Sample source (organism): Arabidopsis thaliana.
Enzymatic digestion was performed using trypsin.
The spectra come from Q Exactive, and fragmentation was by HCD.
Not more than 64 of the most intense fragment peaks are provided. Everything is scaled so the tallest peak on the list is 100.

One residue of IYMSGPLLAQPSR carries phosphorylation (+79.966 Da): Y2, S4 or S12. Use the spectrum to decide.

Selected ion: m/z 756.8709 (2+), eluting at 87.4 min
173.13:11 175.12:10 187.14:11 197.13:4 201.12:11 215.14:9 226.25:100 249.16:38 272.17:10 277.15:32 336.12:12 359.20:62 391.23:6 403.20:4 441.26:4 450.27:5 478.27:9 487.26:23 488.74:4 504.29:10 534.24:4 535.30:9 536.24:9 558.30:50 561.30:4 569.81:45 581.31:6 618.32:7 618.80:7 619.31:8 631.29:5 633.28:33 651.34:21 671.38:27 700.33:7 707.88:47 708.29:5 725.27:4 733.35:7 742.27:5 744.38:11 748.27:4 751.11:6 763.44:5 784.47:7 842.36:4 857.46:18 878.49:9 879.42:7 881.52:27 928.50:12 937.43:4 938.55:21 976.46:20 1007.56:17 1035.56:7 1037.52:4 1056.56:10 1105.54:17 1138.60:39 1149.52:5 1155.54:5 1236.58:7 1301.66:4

ion(s): b2 at 277.15, y11++ at 618.80 and y10 at 1105.54 | fits: S4 | does not fit: Y2. The assignment to S4 agrees with y3 at 359.20, y5 at 558.30 and y8 at 881.52, while the assignment to S12 does not. So it is S4: IYMS[Phospho]GPLLAQPSR.

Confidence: 0.99
Peak identities: 175.12 y1, 249.16 a2, 277.15 b2, 359.20 y3, 441.26 y8++, 487.26 y4, 504.29 y10-H3PO4++, 534.24 b5-H3PO4, 558.30 y5, 569.81 y11-H3PO4++, 618.80 y11++, 631.29 b6-H3PO4, 651.34 y12-H3PO4++, 671.38 y6, 700.33 y12++, 707.88 prec-H3PO4++, 744.38 b7-H3PO4, 784.47 y7, 842.36 b7, 857.46 b8-H3PO4, 881.52 y8, 928.50 b9-H3PO4, 937.43 b8-H2O, 938.55 y9, 1007.56 y10-H3PO4, 1056.56 b10-H3PO4, 1105.54 y10, 1138.60 y11-H3PO4, 1236.58 y11, 1301.66 y12-H3PO4